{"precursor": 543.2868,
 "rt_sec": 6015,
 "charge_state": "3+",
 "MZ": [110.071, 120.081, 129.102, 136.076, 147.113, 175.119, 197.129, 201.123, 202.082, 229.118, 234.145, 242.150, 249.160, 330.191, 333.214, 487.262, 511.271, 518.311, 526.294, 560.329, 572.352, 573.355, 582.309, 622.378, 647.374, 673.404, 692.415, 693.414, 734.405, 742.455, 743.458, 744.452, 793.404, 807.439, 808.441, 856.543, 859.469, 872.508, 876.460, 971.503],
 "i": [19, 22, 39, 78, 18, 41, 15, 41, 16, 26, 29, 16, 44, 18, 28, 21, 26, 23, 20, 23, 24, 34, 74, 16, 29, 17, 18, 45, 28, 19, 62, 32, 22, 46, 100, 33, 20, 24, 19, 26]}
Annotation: 147.11 y1 | 234.15 y2 | 333.21 y3 | 647.37 y6 | 734.41 y7 | 511.27 b4 | 582.31 b5 | 793.40 b7 | 129.10 y1-H2O | 197.13 b2-CH4SO | 518.31 b5-CH4SO | 110.07 H immonium
Top candidate: M(+15.99)LHLAPNTSSNIVSK
Est. probability: 99%
Competing matches: none
Modifications: oxidation on M1 | Explained intensity: 28% | Cleavages seen: 8 of 14 | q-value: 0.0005 | Precursor neutral mass: 1626.839 Da

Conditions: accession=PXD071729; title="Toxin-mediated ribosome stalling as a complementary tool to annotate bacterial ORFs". The sample under study is from Mycobacterium tuberculosis H37Rv. Proteins were subjected to digestion with trypsin. These spectra were measured on Orbitrap Eclipse.